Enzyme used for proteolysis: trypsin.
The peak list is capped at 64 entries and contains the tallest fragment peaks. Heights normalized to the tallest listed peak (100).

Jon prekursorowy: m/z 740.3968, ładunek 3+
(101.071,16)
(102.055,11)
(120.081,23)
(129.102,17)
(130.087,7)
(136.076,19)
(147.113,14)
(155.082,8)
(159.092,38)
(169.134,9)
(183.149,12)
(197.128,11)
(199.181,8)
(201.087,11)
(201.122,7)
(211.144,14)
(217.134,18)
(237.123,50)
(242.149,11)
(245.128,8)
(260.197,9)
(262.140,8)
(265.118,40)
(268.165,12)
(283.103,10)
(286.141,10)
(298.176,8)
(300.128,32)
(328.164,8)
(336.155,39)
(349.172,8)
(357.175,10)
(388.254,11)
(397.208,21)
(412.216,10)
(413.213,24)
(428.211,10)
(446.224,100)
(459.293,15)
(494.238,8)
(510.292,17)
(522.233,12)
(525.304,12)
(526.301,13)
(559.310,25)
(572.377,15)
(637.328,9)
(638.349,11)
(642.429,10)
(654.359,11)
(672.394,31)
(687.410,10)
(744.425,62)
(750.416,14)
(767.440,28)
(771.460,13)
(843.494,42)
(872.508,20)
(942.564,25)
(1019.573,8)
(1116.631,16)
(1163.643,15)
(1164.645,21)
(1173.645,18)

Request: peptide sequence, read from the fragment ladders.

The precursor ion (m/z 740.3968, charge 3+) has a neutral mass of 2218.169 Da.

y series, C-terminal residue first, counted from water plus a proton (19.018):
y1 147.113: +128.095 = K
y2 262.140: +115.027 = D
y3 349.172: +87.032 = S
y4 446.224: +97.052 = P
y5 559.310: +113.086 = L/I
y6 672.394: +113.084 = L/I
y7 771.460: +99.066 = V
y8 872.508: +101.048 = T
y9 1019.573: +147.065 = F
y10 1116.631: +97.058 = P
y11 1173.645: +57.014 = G
Intact peptide (MH+) less the final y ion: 1045.53 = an open gap

b ladder as read from the N-terminus, with a proton (1.007) as the base:
b2 265.118: +264.111 = maybe T + Y; order not shown
b3 336.155: +71.037 = A
b4 522.233: +186.078 = W

Across the two ladders, b 522.233 to the complement of y 1173.645: 524.31 = an open gap

Result: <gap 264.111>AW<gap 524.31>GPFTVLLPSDK, incomplete where a mass is shown. Each L may be isoleucine.

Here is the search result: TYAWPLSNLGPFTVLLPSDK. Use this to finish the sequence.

264.111 Da is TY, whose residues add up to 264.111.
524.31 Da is PLSNL, whose residues add up to 524.296.
The whole peptide comes to 2218.167 Da, against 2218.169 measured.

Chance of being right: 0.99
Fragment matches: 446.224 = y4, 237.123 = a2, 265.118 = b2, 336.155 = b3, 159.092 = imm W, 672.394 = y6, 559.310 = y5, 120.081 = imm F, 872.508 = y8, 136.076 = imm Y, 217.134 = PF-28 internal, 1173.645 = y11, 510.292 = y9^2, 129.102 = y1-18, 1116.631 = y10, 147.113 = y1, 211.144 = PL internal, 771.460 = y7, 183.149 = PL-28 internal, 268.165 = LGP internal, 525.304 = PLSNL internal, 522.233 = b4, 428.211 = y4-18, 412.216 = PLSN internal, 245.128 = PF internal, 262.140 = y2, 494.238 = a4, 1019.573 = y9, 298.176 = PLS internal, 349.172 = y3, 155.082 = GP internal, 130.087 = y1-17, 201.122 = LS internal
Apparently also in the isolation window: NGQLIQLPVAEIVVGDIAQIK/3 at m/z 740.10, with 260.197 = y2, 300.128 = b3, 388.254 = y3, 413.213 = b4, 459.293 = y4, 526.301 = b5, 572.377 = y5, 654.359 = b6, 744.425 = y7, 767.440 = b7, 843.494 = y8, 942.564 = y9, 1163.643 = b11